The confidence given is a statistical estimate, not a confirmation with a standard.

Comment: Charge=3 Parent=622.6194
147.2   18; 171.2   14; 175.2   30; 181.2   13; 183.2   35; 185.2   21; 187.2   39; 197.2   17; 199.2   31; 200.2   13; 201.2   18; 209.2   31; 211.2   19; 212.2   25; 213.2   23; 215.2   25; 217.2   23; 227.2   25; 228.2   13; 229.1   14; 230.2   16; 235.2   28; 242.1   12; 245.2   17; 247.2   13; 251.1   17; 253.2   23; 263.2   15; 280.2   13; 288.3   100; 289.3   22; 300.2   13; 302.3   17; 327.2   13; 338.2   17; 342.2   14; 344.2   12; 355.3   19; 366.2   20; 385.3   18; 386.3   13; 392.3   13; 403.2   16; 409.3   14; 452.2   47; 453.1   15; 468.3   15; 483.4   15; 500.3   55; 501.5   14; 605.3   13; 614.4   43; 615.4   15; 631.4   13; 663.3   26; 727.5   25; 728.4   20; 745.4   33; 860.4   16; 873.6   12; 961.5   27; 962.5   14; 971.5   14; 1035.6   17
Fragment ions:
* 175.2 = y1
* 288.3 = y2
* 403.2 = y3
* 500.3 = y4
* 631.4 = y5
* 745.4 = y6
* 860.4 = y7
* 961.5 = y8
* 209.2 = b2
* 338.2 = b3
* 452.2 = b4
* 663.3 = b6
* 385.3 = y3-H2O
* 483.4 = y4-NH3
* 181.2 = a2
* 453.1 = b4 isotope
* 501.5 = y4 isotope
* 962.5 = y8 isotope
Peptide call: AHENPNLETDNMPDLR - very high, 99%
Chemical formula: C76H120N24O29S; Theoretical neutral mass: 1864.8374 Da; Mass error: -0.5 ppm; Matched intensity: 37%; Bond coverage: 12 of 15; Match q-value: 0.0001; Protein match: Uncharacterized protein LOC412607 isoform X1 (LOC412607, A0A7M7LR70); Position in protein: 14-29; Measured neutral mass: 1864.836 Da; Order not fixed by the main ion series: A1-H2, P5-N6, L7-E8

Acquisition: Origin (species): Apis mellifera. The sample: material: hemocytes; extract: cell-surface tryptic shaving peptides. The protein sample was treated with trypsin for digestion. Fragment spectra were generated by HCD and measured on Orbitrap Exploris 240. The fragment scans are low resolution (about ±0.5 m/z).